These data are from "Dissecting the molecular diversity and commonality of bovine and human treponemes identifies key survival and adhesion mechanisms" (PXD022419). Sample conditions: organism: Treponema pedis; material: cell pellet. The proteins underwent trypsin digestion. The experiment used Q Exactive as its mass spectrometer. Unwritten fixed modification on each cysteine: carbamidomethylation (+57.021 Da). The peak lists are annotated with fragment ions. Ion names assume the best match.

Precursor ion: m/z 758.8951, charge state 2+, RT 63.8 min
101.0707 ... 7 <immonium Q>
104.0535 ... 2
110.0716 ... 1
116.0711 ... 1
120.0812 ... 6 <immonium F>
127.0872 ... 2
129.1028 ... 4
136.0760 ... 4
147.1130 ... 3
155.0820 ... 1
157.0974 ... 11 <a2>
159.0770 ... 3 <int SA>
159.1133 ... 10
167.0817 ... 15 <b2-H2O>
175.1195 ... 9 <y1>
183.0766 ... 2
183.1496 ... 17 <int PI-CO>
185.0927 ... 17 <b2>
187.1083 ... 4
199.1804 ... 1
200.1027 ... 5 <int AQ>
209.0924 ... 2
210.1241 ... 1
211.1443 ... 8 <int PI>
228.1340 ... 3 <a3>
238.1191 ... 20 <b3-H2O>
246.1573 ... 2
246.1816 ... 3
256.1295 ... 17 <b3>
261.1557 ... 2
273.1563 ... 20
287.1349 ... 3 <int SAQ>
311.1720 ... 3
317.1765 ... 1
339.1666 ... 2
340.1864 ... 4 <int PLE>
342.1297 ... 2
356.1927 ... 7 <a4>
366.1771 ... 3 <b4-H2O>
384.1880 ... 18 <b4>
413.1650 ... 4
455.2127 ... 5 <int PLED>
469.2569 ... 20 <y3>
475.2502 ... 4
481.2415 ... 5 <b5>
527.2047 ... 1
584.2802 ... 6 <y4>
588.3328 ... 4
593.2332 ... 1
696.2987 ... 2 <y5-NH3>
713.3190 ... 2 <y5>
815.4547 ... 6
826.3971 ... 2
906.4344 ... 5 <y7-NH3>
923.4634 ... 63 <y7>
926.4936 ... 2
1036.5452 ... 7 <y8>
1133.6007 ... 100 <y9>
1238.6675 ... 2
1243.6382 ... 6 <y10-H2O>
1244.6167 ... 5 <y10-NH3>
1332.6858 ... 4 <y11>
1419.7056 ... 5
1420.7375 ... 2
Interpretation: PSAQPIPLEDFFR
Chance of being right: 0.99
Other possibilities: none
Mods: none
Chemical formula: C71H105N17O20
Theoretical neutral mass: 1515.7722 Da
Precursor mass error: +2.3 ppm
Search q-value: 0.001